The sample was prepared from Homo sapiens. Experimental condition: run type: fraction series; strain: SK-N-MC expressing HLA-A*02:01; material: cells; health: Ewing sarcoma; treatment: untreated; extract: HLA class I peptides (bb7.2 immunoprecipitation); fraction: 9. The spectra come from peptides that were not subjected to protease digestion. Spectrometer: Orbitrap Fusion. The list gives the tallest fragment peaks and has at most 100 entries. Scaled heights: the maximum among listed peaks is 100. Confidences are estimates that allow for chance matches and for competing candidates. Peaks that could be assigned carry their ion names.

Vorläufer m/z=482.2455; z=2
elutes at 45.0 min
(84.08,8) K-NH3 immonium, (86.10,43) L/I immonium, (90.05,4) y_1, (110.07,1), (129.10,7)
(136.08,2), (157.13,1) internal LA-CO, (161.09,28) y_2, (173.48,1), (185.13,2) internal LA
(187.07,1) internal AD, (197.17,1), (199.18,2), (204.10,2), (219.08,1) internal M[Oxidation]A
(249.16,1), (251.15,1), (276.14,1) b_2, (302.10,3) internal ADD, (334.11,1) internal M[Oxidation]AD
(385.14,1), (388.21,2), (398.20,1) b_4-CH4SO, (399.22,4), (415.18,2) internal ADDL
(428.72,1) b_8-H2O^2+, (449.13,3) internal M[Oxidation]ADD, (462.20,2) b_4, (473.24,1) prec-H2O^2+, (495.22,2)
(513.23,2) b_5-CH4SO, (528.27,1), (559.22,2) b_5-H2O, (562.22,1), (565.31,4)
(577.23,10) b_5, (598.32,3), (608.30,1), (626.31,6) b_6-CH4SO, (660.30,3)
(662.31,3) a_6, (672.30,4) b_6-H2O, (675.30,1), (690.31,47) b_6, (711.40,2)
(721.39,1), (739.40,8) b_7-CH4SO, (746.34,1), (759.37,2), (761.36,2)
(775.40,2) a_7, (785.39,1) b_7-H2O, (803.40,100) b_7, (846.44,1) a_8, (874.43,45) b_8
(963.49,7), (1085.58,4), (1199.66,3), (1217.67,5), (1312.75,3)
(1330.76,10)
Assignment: KM[Oxidation]ADDLLAA
Certainty: firm
Elemental formula: C40H70N10O15S; Monoisotopic mass: 962.4743 Da; Matched intensity: 80%; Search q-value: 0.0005; Protein match: Speckle-type POZ protein (SPOP, O43791); Species: Homo sapiens; Observed mass: 962.476 Da; Residues whose order the peaks leave open: K1-M2, A3-D4